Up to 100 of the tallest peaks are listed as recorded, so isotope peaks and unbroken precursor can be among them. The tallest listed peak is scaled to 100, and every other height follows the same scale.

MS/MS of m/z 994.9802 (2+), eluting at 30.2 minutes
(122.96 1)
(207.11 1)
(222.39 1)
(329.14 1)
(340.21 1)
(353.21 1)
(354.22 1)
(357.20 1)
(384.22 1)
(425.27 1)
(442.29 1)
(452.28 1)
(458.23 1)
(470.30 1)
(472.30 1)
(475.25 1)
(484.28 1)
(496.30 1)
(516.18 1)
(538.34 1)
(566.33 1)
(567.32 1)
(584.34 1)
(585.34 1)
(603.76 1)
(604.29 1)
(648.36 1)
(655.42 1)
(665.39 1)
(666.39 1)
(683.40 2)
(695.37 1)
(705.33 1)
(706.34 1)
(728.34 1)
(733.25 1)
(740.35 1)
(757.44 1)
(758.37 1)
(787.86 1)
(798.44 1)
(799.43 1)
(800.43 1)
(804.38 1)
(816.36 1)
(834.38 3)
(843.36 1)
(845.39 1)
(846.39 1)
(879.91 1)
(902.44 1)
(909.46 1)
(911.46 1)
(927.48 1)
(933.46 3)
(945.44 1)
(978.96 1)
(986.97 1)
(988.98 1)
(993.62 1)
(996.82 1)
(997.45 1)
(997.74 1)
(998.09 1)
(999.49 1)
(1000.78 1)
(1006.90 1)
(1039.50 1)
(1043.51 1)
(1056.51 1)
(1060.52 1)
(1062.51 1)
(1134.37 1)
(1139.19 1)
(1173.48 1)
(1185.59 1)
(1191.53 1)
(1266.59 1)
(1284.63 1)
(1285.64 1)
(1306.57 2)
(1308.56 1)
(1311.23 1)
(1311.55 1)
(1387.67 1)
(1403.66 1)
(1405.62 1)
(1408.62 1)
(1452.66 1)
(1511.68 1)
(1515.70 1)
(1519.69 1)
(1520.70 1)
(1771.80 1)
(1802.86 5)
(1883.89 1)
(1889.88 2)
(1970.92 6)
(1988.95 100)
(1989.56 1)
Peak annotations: 329.14 [NVD internal] | 452.28 [b5-H2O] | 470.30 [b5] | 475.25 [y4] | 566.33 [b6-H2O] | 567.32 [b6-NH3] | 584.34 [b6] | 585.34 [b6 13C] | 604.29 [y5] | 665.39 [b7-H2O] | 666.39 [b7-NH3] | 683.40 [b7] | 705.33 [y6] | 706.34 [y6 13C] | 798.44 [b8] | 816.36 [y7-H2O] | 834.38 [y7] | 845.39 [y15 2+] | 909.46 [b9-H2O] | 927.48 [b9] | 933.46 [y8] | 945.44 [y17 2+] | 1039.50 [b10-NH3] | 1056.51 [b10] | 1062.51 [y9] | 1191.53 [y10] | 1266.59 [b12-H2O] | 1284.63 [b12] | 1285.64 [b12 13C] | 1306.57 [y11] | 1405.62 [y12] | 1519.69 [y13] | 1520.70 [y13 13C] | 1771.80 [b16] | 1802.86 [y16] | 1889.88 [y17] | 1988.95 [p]
Shortlist: {"VSLGLNVDEEVETEQEAK": 0.99}
Formula: C83H137N21O35; Matched intensity: 84%; Bonds covered: 14 of 17; Source protein: Histidine kinase/HSP90-like ATPase domain-containing protein (PDIGIT_LOCUS8746, A0A9W4XS87); Organism: Periconia digitata; Neutral mass: 1987.946 Da

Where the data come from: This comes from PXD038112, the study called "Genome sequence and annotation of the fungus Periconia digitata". Sample origin: Periconia digitata. Protein cleavage by trypsin. Recorded on timsTOF Pro.